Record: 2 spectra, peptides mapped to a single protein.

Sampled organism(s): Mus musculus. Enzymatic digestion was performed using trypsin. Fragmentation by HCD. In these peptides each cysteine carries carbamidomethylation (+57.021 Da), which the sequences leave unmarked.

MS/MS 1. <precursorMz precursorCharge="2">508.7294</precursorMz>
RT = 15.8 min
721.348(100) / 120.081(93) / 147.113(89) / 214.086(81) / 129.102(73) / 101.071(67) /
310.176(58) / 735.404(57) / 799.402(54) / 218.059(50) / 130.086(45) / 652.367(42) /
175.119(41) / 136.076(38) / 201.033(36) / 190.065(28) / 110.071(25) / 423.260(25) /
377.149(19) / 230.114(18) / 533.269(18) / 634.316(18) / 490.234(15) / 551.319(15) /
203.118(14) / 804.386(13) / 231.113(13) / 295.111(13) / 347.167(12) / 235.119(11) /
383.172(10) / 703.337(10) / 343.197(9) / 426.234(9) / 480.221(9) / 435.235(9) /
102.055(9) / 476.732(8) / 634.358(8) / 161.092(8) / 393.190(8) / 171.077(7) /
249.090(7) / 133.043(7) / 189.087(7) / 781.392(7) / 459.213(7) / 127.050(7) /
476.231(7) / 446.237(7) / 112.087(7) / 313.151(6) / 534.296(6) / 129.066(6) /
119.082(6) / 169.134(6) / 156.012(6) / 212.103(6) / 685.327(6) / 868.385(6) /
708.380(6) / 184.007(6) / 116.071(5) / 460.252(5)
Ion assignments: y_1 at 147.113; y_2 at 310.176; y_3 at 423.260; y_4 at 551.319; y_5 at 652.367; y_6 at 799.402; y_7 2+ at 480.221; b_2 at 218.059; y_1-H2O at 129.102; y_1-NH3 at 130.086; y_4-NH3 at 534.296; y_5-H2O at 634.358; y_6-CH4SO at 735.404; y_6-H2O at 781.392; a_2 at 190.065; prec-CH4SO 2+ at 476.732; internal TQL at 343.197; internal M[Oxidation]TQ at 377.149; internal M[Oxidation]TQL at 490.234; Q immonium at 101.071; C(cam) immonium at 133.043; Y immonium at 136.076
Sequence: GCM[Oxidation]TQLYK
Match confidence: almost certain, 99%
Alternatives: none

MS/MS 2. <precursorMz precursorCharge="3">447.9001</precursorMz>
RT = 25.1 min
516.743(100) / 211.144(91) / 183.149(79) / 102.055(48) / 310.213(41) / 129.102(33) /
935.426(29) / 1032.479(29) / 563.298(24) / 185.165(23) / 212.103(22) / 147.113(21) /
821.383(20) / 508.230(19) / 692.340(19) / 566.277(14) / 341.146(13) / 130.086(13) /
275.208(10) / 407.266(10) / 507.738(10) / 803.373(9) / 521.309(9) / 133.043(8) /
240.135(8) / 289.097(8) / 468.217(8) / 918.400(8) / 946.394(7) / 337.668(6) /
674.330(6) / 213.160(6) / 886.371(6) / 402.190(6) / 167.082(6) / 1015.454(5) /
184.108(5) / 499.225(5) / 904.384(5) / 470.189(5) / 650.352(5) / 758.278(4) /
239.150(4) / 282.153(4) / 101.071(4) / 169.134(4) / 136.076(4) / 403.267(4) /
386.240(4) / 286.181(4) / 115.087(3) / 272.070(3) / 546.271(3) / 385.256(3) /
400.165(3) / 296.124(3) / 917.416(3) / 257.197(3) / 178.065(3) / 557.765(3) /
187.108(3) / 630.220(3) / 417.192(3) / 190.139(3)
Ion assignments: y_1 at 147.113; y_2 at 275.208; y_3 at 403.267; y_4 at 563.298; y_4 2+ at 282.153; y_5 at 692.340; y_6 at 821.383; y_7 at 935.426; y_7 2+ at 468.217; y_8 at 1032.479; y_8 2+ at 516.743; y_9 2+ at 566.277; b_2 at 211.144; b_3 at 310.213; b_4 at 407.266; b_5 at 521.309; b_6 at 650.352; y_1-H2O at 129.102; y_1-NH3 at 130.086; y_2-H2O at 257.197; y_3-H2O at 385.256; y_3-NH3 at 386.240; y_4-NH3 at 546.271; y_5-H2O at 674.330; y_5-H2O 2+ at 337.668; y_6-H2O at 803.373; y_6-H2O 2+ at 402.190; y_7-H2O at 917.416; y_7-NH3 at 918.400; y_8-NH3 at 1015.454; y_8-H2O 2+ at 507.738; y_8-NH3 2+ at 508.230; y_9-NH3 2+ at 557.765; a_2 at 183.149; internal PN-CO at 184.108; internal LV-CO at 185.165; internal PN at 212.103; internal LV at 213.160; internal CQ at 289.097; internal PNE at 341.146; internal CQK at 417.192; internal PNEE at 470.189; internal PNEEC at 630.220; internal PNEECQ at 758.278; Q immonium at 101.071; E immonium at 102.055; C(cam) immonium at 133.043
Sequence: PLVPNEECQKK
Match confidence: almost certain, 99%
Alternatives: none

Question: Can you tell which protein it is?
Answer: Plasma kallikrein (Klkb1, P26262).

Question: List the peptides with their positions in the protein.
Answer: GCMTQLYK (20-27), PLVPNEECQKK (541-551).

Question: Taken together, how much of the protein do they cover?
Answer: 3% of the protein: 19 of 638 residues.